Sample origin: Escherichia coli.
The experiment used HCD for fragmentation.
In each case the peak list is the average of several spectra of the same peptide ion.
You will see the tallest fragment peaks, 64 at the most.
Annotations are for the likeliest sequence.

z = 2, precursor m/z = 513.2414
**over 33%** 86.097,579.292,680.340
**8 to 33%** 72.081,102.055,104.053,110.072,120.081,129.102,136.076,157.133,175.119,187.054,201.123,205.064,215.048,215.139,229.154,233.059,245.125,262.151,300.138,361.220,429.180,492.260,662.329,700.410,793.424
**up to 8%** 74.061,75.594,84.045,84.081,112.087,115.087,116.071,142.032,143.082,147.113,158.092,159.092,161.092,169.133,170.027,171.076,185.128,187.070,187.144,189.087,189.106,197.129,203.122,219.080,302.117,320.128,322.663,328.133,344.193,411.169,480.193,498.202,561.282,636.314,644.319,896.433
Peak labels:
175.119  y1 +R
262.151  y2 +S
361.220  y3 +V
492.260  y4 +M
579.292  y5 +S
680.340  y6 +T
793.424  y7 +I
896.433  y8 +C
233.059  b2 +EC
158.092  y1-17
245.125  y2-17
344.193  y3-17
561.282  y5-18
662.329  y6-18
215.048  b2-18
328.133  b3-18
429.180  b4-18
102.055  a1
205.064  a2
161.092  TS-28 internal
171.076  TS-18 internal
187.144  IT-28 internal
189.087  TS internal
197.129  IT-18 internal
215.139  IT internal
219.080  SM internal
302.117  TSM-18 internal
320.128  TSM internal
72.081  imm(V)
74.061  imm(T)
84.045  imm(E-18)
86.097  imm(L/I)
104.053  imm(M)
112.087  imm(R-17)
Possible identities:
  ECITSMVSR (almost certain)
Protein: Protein-export protein SecB (secB, P0AG86)